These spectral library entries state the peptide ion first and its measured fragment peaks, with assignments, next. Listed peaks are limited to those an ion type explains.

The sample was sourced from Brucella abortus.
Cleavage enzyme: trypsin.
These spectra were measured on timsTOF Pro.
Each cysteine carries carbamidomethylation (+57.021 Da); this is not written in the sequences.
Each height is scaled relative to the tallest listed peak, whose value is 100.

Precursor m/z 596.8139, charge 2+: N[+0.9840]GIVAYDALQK
- 258.144=3 (a(3))
- 275.173=8 (y(2))
- 286.138=35 (b(3))
- 357.213=17 (a(4))
- 385.209=7 (b(4))
- 421.175=5 (internal AYDA)
- 449.206=7 (internal VAYD)
- 456.248=7 (b(5))
- 459.296=6 (y(4))
- 574.317=12 (y(5))
- 588.307=4 (parent-NH3^2)
- 737.380=79 (y(6))
- 808.420=100 (y(7))
- 907.491=81 (y(8))
Assignment confidence: near certain

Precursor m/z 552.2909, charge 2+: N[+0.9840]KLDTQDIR
- 226.121=3 (b(2)-H2O)
- 288.203=31 (y(2))
- 339.200=10 (b(3)-H2O)
- 357.213=8 (b(3))
- 472.239=6 (b(4))
- 531.297=9 (y(4))
- 543.286=33 (parent-H2O^2)
- 543.774=8 (parent-NH3^2)
- 573.290=3 (b(5))
- 632.332=29 (y(5))
- 747.365=60 (y(6))
- 816.370=5 (b(7))
- 860.446=73 (y(7))
- 988.549=29 (y(8))
- 1103.575=100 (parent)
Assignment confidence: near certain

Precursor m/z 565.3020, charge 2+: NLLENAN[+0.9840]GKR
- 228.133=6 (b(2))
- 313.225=7 (a(3))
- 341.219=14 (b(3))
- 360.237=13 (y(3))
- 452.251=5 (b(4)-H2O)
- 475.263=14 (y(4))
- 508.287=7 (y(9)^2)
- 546.299=15 (y(5))
- 556.292=8 (parent-H2O^2)
- 660.346=42 (y(6))
- 771.375=13 (y(7)-H2O)
- 789.382=100 (y(7))
- 902.469=63 (y(8))
Assignment confidence: near certain